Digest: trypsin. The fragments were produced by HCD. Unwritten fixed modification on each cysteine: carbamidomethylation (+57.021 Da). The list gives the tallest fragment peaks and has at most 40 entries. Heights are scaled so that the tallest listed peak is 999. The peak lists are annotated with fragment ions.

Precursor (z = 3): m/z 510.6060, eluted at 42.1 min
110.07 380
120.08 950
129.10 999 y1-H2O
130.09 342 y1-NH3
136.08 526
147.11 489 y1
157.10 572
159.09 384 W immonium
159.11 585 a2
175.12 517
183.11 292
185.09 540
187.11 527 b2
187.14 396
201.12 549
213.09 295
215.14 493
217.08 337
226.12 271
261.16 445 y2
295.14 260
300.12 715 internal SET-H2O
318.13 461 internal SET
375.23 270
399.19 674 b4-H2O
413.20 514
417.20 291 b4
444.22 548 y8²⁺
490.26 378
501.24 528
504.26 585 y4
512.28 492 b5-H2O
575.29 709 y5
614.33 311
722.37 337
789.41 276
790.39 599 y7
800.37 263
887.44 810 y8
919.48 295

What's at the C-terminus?
Lysine, written K.

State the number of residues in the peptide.
Length: 14 residues.

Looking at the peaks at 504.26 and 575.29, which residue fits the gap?
The match is alanine (A): gap 71.03, residue mass 71.04.

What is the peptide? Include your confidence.
VSETIIPSQAGWNK (prob. 0.99)

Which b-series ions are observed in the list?
b2 and b4.